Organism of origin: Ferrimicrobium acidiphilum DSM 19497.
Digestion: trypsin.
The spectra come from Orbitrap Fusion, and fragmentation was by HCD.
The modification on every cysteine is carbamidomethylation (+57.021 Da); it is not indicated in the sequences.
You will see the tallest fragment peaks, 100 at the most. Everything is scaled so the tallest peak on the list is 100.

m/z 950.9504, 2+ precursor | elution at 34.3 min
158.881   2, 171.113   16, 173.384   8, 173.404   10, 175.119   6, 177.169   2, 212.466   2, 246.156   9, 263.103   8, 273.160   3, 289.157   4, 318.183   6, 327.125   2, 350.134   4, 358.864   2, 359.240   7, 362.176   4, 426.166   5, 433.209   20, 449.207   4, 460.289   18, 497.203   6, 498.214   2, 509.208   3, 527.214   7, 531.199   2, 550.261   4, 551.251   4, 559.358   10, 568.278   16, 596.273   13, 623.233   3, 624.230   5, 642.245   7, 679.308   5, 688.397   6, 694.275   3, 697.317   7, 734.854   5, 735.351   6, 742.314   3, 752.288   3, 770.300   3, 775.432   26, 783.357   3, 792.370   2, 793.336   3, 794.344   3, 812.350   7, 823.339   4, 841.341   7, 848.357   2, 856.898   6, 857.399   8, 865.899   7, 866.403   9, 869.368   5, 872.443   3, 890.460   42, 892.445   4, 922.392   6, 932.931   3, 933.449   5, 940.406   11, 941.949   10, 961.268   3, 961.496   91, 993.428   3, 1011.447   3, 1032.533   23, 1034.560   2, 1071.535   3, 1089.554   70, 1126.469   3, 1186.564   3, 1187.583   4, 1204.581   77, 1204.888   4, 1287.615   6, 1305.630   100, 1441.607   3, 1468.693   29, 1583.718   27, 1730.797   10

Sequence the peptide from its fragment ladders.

Given a precursor m/z of 950.9504 and a charge of 2+, the neutral mass equals 1899.886 Da.

y series read C-terminus first; origin at water plus a proton (19.018):
y1 175.119: +156.101 = R
y2 246.156: +71.037 = A
y3 359.240: +113.084 = L/I
y4 460.289: +101.049 = T
y5 559.358: +99.069 = V
y6 688.397: +129.039 = E
y7 775.432: +87.035 = S
y8 890.460: +115.028 = D
y9 961.496: +71.036 = A
y10 1032.533: +71.037 = A
y11 1089.554: +57.021 = G
y12 1204.581: +115.027 = D
y13 1305.630: +101.049 = T
y14 1468.693: +163.063 = Y
y15 1583.718: +115.025 = D
y16 1730.797: +147.079 = F
Gap from the last y ion to MH+: 170.10 = maybe A + V, or G + L/I; order not shown

b ions, from the N-terminus, starting at a proton (1.007):
b2 171.113: +170.106 = maybe A + V, or G + L/I; order not shown
b3 318.183: +147.070 = F
b4 433.209: +115.026 = D
b5 596.273: +163.064 = Y
b6 697.317: +101.044 = T
b7 812.350: +115.033 = D
b8 869.368: +57.018 = G
b9 940.406: +71.038 = A
b10 1011.447: +71.041 = A
b11 1126.469: +115.022 = D
b ion 1441.607: +315.138 = maybe E + W; order not shown

Putting the steps together: [170.106 Da]FDYTDGAADSEVTLAR. This is not a full sequence. L stands for leucine or isoleucine, which have the same mass.

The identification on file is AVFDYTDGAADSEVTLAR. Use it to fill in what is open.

AV weighs 170.106, for the gap of 170.106.
Its calculated mass is 1899.885 Da, and the precursor gives 1899.886.

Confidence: very high, 99%
Interpreted peaks: 175.119 (y1) | 246.156 (y2) | 359.240 (y3) | 460.289 (y4) | 559.358 (y5) | 688.397 (y6) | 775.432 (y7) | 890.460 (y8) | 961.496 (y9) | 1032.533 (y10) | 1089.554 (y11) | 1204.581 (y12) | 1305.630 (y13) | 1468.693 (y14) | 734.854 (y14++) | 1583.718 (y15) | 792.370 (y15++) | 1730.797 (y16) | 865.899 (y16++) | 171.113 (b2) | 318.183 (b3) | 433.209 (b4) | 596.273 (b5) | 697.317 (b6) | 812.350 (b7) | 869.368 (b8) | 940.406 (b9) | 1011.447 (b10) | 1126.469 (b11) | 1441.607 (b14) | 872.443 (y8-H2O) | 1071.535 (y11-H2O) | 1186.564 (y12-H2O) | 1287.615 (y13-H2O) | 783.357 (y15-H2O++) | 856.898 (y16-H2O++) | 679.308 (b6-H2O) | 794.344 (b7-H2O) | 922.392 (b9-H2O) | 993.428 (b10-H2O) | 568.278 (a5) | 941.949 (precursor-H2O++) | 263.103 (int FD) | 426.166 (int FDY) | 527.214 (int FDYT) | 735.351 (y14++ isotope) | 857.399 (y16-H2O++ isotope) | 866.403 (y16++ isotope)